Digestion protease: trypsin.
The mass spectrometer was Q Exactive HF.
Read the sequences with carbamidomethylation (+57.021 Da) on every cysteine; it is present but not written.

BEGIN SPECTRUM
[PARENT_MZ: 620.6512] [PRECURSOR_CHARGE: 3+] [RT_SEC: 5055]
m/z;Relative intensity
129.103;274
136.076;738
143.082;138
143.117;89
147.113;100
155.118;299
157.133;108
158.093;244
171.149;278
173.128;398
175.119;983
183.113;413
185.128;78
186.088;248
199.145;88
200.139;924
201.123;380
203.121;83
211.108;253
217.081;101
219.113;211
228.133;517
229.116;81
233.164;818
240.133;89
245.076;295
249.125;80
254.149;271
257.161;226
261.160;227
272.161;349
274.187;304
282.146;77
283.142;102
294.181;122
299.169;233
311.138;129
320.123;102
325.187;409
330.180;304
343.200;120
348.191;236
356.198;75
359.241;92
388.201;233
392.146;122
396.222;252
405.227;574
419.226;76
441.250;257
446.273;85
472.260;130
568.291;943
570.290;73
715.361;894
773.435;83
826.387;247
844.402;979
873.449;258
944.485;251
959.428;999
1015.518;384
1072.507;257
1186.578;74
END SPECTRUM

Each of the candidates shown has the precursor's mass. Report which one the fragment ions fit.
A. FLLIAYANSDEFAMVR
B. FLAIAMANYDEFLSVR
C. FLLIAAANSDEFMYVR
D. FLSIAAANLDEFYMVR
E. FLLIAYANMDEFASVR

D = FLSIAAANLDEFYMVR. The b and y ions that match come to 5 for A, 3 for B, 7 for C, 10 for D and 3 for E.

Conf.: 99%
Labelled peaks:
* 175.119 = y1+
* 274.187 = y2+
* 405.227 = y3+
* 568.291 = y4+
* 715.361 = y5+
* 844.402 = y6+
* 959.428 = y7+
* 1072.507 = y8+
* 261.160 = b2+
* 348.191 = b3+
* 158.093 = y1-NH3+
* 257.161 = y2-NH3+
* 388.201 = y3-NH3+
* 826.387 = y6-H2O+
* 330.180 = b3-H2O+
* 233.164 = a2+
* 143.082 = int. AA
* 157.133 = int. IA-CO
* 173.128 = int. LS-CO
* 183.113 = int. LS-H2O
* 185.128 = int. IA
* 186.088 = int. AN
* 200.139 = int. NL-CO
* 201.123 = int. LS
* 217.081 = int. DE-CO
* 228.133 = int. NL
* 229.116 = int. LD
* 245.076 = int. DE
* 254.149 = int. SIA-H2O
* 272.161 = int. SIA
* 283.142 = int. FY-CO
* 299.169 = int. ANL
* 311.138 = int. FY
* 343.200 = int. SIAA
* 392.146 = int. DEF
* 136.076 = immonium Y